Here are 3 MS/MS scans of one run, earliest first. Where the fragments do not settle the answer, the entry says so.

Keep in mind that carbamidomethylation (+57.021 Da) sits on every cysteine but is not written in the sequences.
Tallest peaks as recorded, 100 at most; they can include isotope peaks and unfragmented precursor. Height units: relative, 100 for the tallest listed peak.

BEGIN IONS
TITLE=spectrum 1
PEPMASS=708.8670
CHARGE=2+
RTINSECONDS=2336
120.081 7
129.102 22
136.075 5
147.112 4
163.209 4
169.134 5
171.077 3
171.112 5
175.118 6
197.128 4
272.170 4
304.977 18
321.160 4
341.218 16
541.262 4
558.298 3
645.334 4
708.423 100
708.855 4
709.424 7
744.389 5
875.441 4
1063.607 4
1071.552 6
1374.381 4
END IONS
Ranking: no peptide assigned
Observed mass: 1415.719 Da

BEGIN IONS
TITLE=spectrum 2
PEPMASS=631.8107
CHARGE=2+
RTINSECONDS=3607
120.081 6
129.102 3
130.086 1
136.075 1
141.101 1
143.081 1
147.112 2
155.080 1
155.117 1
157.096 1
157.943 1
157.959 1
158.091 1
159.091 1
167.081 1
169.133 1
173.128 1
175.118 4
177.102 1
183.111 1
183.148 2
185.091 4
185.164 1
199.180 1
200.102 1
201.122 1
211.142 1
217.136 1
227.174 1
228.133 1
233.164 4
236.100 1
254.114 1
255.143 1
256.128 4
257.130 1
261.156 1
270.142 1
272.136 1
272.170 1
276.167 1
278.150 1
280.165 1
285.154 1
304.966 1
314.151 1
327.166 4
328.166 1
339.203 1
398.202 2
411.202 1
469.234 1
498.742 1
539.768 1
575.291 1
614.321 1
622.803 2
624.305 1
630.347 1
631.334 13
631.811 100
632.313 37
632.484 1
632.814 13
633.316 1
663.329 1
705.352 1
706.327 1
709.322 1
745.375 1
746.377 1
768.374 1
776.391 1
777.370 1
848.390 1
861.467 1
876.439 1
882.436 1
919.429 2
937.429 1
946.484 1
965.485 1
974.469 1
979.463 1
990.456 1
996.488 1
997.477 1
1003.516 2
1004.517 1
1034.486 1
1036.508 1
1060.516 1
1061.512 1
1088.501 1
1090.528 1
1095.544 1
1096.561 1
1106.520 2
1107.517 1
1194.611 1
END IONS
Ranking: none found
Observed mass: 1261.607 Da

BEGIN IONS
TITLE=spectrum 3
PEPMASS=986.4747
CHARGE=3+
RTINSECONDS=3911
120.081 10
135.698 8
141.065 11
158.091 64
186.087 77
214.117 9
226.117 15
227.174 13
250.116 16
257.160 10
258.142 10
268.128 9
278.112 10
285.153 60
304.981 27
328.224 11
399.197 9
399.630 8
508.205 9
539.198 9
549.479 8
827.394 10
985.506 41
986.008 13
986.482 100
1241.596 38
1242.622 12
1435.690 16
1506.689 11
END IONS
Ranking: unidentified
Observed mass: 2956.402 Da

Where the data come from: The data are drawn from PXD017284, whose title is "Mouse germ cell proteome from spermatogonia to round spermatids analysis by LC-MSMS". Species of origin: Mus musculus. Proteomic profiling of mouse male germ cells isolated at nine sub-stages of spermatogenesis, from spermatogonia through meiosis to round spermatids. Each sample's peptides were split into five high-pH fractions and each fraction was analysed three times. The sample: material: male germ cells; fraction: fraction 4. Digest: trypsin. Instrument used: Q Exactive HF. Fragmentation used: HCD.